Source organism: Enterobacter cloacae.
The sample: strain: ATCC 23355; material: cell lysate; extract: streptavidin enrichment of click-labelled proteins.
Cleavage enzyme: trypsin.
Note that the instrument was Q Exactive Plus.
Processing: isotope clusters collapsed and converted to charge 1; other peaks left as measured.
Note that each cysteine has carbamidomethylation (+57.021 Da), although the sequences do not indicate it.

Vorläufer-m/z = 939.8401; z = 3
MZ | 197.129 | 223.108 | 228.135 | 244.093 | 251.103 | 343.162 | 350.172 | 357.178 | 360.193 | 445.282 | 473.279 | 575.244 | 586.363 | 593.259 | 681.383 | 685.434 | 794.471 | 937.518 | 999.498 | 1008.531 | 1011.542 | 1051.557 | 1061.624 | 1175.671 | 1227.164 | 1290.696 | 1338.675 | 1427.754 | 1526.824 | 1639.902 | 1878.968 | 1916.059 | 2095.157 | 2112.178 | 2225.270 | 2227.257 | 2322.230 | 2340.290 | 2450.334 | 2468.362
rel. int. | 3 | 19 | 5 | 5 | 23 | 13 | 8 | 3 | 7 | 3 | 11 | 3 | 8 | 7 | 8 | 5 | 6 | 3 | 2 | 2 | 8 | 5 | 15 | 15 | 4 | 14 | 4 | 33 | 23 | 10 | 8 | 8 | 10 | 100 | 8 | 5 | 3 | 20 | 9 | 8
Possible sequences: {"SYVQDIPVYLIVHDNPGLLGAGAHLR": 0.99}
Formula: C129H201N35O36; Calculated monoisotopic mass: 2816.4973 Da; Cleavages seen: 15 of 25; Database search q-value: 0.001; Measured neutral mass: 2816.498 Da
Peak labels:
197.129,internal PV
223.108,a2
228.135,internal VQ
244.093,internal QD
251.103,b2
343.162,internal VQD
350.172,b3
357.178,internal QDI
360.193,internal PVY
473.279,internal IPVY
575.244,b5-H2O
586.363,internal PVYLI
593.259,b5
681.383,y7
685.434,internal PVYLIV
794.471,y8
1061.624,y11
1175.671,y12
1290.696,y13
1427.754,y14
1526.824,y15
1639.902,y16
1916.059,y18
2095.157,y20-NH3
2112.178,y20
2225.270,y21
2322.230,b22
2340.290,y22
2450.334,y23-H2O
2468.362,y23